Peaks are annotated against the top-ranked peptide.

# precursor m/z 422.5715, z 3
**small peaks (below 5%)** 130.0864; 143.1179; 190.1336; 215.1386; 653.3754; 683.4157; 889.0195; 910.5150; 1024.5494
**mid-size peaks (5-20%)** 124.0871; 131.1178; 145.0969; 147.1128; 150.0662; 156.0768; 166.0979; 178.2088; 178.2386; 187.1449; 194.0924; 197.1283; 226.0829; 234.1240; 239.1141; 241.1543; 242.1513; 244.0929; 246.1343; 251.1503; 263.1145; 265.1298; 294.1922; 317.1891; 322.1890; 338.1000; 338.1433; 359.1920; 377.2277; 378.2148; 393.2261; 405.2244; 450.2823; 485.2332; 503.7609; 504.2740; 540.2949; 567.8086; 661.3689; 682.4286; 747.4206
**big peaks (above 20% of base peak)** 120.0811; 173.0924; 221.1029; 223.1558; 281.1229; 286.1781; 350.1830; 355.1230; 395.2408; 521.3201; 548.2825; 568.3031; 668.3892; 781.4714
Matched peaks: 147.11 -> y1, 450.28 -> y3, 521.32 -> y4, 668.39 -> y5, 781.47 -> y6, 910.52 -> y7, 1024.55 -> y8, 242.15 -> b2, 485.23 -> b4, 130.09 -> y1-NH3, 504.27 -> y8-NH3++, 567.81 -> y9-H2O++, 568.30 -> y9-NH3++, 120.08 -> F immonium
Sequences that fit:
- LQNELFAFRK (99%)
Precursor mass error: -0.1 ppm; Explained intensity: 30%; Neutral mass: 1264.693 Da; Order taken from the database: L1-Q2, F8-R9

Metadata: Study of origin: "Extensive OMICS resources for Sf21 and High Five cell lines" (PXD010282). Species listed for the study: Spodoptera frugiperda and Trichoplusia ni. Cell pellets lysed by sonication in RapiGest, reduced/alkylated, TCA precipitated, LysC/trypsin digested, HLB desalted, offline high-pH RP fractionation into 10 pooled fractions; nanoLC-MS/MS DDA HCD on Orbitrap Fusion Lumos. The peptides result from digestion with trypsin. Processing: isotope clusters collapsed and converted to charge 1; other peaks left as measured.